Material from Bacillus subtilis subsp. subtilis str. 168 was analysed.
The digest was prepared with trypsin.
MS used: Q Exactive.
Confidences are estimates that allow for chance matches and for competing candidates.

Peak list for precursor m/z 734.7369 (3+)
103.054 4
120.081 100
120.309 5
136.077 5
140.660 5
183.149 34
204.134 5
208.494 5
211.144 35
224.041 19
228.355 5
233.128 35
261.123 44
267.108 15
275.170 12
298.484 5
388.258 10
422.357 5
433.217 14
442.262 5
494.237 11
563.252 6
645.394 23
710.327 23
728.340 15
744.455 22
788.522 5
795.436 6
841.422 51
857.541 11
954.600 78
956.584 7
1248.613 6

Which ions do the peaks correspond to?
| m/z | ion |
|---|---|
| 120.081 | imm(F) |
| 136.077 | imm(Y) |
| 183.149 | internal IP-CO |
| 204.134 | y2 |
| 211.144 | internal IP |
| 233.128 | internal PY-CO |
| 261.123 | internal PY |
| 267.108 | b2 |
| 275.170 | y3 |
| 388.258 | y4 |
| 494.237 | b4 |
| 563.252 | b5-H2O |
| 645.394 | y7 |
| 710.327 | b6-H2O |
| 728.340 | b6 |
| 744.455 | y8 |
| 841.422 | b7 |
| 857.541 | y9 |
| 954.600 | y10 |
| 1248.613 | b10 |

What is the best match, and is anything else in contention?
* EHNISFIPYFPLVSGLLAGK, probability 0.99

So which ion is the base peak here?
Identity of m/z 120.081: imm(F) - the immonium ion of phenylalanine.

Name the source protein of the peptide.
Aldo-keto reductase IolS (iolS, P46336), residues 195 to 214.